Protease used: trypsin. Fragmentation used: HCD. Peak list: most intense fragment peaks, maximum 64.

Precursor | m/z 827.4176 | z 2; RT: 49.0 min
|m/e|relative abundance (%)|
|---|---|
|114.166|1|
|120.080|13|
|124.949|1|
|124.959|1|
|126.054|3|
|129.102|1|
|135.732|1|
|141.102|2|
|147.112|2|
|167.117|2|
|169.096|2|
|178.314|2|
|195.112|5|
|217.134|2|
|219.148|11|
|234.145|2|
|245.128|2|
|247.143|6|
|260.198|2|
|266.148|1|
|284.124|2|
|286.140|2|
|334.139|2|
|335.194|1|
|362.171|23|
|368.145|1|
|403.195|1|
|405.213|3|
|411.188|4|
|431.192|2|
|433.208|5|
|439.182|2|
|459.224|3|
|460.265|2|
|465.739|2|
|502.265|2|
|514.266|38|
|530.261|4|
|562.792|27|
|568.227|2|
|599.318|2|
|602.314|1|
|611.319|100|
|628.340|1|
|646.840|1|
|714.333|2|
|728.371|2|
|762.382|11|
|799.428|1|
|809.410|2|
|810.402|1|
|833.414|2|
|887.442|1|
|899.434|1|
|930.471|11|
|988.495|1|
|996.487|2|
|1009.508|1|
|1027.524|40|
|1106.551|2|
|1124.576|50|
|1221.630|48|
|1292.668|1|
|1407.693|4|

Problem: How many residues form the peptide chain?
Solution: It has 16 residues.

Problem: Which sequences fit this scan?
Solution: FVDAPPPPAPAMQTSK
Probability correct: 99%
Could also be: -

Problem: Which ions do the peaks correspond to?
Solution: imm. F = 120.080; y1-H2O = 129.102; int. AP-CO = 141.102; y1 = 147.112; int. PP-CO = 167.117; int. AP = 169.096; int. PP = 195.112; a2 = 219.148; y2 = 234.145; b2 = 247.143; int. APP = 266.148; int. DAP = 284.124; int. VDA = 286.140; y3 = 335.194; b3 = 362.171; a4 = 405.213; b4 = 433.208; y9 2+ = 465.739; a5 = 502.265; y10 2+ = 514.266; b5 = 530.261; y11 2+ = 562.792; y12-H2O 2+ = 602.314; y12 2+ = 611.319; y13 2+ = 646.840; y7 = 762.382; y8 = 833.414; y9 = 930.471; y10-H2O = 1009.508; y10 = 1027.524; y11 = 1124.576; y12 = 1221.630; y13 = 1292.668; y14 = 1407.693

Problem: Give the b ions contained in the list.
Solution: b2, b3, b4 and b5.

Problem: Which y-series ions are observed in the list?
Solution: y1, y2, y3, y7, y8, y9, y10, y11, y12, y13 and y14.

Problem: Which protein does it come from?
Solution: Uncharacterized protein (FGENESH: predicted gene_11.81, A0A0K3CJ81, Rhodotorula toruloides), residues 777 to 792.

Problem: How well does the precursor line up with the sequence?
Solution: Theoretical m/z 827.4189; mass error -1.6 ppm.